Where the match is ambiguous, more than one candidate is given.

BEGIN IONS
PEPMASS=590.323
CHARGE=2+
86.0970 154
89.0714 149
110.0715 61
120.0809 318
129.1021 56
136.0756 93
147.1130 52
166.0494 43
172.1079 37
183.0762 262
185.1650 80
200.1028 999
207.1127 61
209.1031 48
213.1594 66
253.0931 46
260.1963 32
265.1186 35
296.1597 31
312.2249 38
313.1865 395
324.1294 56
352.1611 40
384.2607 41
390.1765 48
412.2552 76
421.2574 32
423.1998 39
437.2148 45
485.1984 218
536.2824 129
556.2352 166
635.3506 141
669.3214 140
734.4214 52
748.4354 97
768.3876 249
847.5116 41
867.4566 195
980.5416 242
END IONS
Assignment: AQLVVIAHDVD (prob. 0.99)
Mods: none
Chemical formula: C52H86N14O17
Monoisotopic mass: 1178.6295 Da
Intensity explained: 73%
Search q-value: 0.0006
Fragment matches:
  86.10 immonium L/I
  110.07 immonium H
  172.11 a2
  183.08 b2-17
  185.17 int. LV-28
  200.10 b2
  209.10 int. AH
  213.16 int. LV
  253.09 int. HD
  296.16 b3-17
  313.19 b3
  324.13 int. AHD
  352.16 int. HDV
  384.26 a4
  412.26 b4
  421.26 int. VIAH
  423.20 int. AHDV
  437.21 int. IAHD
  485.20 y4
  556.24 y5
  669.32 y6
  768.39 y7
  867.46 y8
  980.54 y9

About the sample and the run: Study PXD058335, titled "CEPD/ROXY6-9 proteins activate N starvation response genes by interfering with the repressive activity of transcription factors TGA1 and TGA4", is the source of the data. Taxonomy: Arabidopsis thaliana. The sample: strain: Col-0; material: root; treatment: biotin 150 µM, 1 h; extract: streptavidin pull-down of biotinylated proteins. The proteins had been digested by trypsin. Acquisition was done on Q Exactive HF. Where isotope peaks gave a fragment's charge, it was converted to its singly charged m/z.